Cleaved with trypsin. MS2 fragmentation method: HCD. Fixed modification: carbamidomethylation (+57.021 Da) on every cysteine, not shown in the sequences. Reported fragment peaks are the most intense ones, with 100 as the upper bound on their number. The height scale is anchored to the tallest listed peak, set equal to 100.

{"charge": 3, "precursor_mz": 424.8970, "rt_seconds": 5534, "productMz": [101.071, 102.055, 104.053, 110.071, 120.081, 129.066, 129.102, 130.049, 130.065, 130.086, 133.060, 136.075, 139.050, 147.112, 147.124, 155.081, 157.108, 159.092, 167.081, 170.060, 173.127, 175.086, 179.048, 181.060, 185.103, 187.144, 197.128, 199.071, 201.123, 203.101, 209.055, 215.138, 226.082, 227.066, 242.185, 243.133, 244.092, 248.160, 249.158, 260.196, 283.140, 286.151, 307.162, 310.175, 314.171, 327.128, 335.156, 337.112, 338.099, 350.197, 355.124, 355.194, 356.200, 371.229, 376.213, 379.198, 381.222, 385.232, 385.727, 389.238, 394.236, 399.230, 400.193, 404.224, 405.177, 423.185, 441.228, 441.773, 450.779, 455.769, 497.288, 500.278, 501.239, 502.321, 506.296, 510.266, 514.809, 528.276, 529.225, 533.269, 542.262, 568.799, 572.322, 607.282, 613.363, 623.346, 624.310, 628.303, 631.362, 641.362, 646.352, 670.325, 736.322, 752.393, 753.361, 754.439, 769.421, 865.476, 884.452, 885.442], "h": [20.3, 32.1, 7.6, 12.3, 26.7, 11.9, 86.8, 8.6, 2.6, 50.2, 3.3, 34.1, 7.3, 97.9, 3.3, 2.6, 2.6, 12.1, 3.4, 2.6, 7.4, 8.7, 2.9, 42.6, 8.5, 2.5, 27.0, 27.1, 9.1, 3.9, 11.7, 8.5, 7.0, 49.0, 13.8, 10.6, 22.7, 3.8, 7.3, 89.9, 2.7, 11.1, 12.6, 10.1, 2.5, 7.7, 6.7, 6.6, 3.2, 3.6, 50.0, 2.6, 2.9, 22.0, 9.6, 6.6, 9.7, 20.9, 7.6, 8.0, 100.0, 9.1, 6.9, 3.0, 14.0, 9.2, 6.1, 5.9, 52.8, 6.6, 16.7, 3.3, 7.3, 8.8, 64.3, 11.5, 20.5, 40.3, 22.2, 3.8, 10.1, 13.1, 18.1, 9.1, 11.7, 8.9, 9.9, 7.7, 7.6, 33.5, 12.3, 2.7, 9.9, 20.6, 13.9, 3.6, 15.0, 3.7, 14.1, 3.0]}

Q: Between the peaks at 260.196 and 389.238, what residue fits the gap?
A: The spacing of 129.042 matches glutamate (E), whose residue mass is 129.043.

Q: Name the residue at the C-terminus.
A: The residue is lysine (K).

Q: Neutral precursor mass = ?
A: First m/z − 1.00728, then × 3: 1271.669 Da.

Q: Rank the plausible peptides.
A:
- EDQIRELELK (0.99)

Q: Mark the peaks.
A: y(6)^2+ at 394.236 | y(1) at 147.112 | y(2) at 260.196 | y(1)-H2O at 129.102 | y(8)-NH3^2+ at 506.296 | y(7)^2+ at 450.779 | y(1)-NH3 at 130.086 | b(3)-H2O at 355.124 | b(2)-H2O at 227.066 | RELE internal at 528.276 | a(1) at 102.055 | DQ internal at 244.092 | y(3)-H2O at 371.229 | y(6)-H2O^2+ at 385.232 | y(8)^2+ at 514.809 | imm(Q) at 101.071 | y(9)^2+ at 572.322 | b(7) at 884.452 | y(2)-H2O at 242.185 | RE internal at 286.151 | EL internal at 243.133 | b(5)-H2O at 624.310 | y(4) at 502.321 | EL-CO internal at 215.138 | y(3) at 389.238 | y(5) at 631.362 | y(6)-NH3^2+ at 385.727 | y(7)-H2O^2+ at 441.773

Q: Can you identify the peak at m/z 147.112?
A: The signal at m/z 147.112 is annotated y(1): the last residue (K), charge 1+.

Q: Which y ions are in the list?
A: y1, y2, y3, y4, y5, y6, y7, y8 and y9.

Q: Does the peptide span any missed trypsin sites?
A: The count is 1, after R5.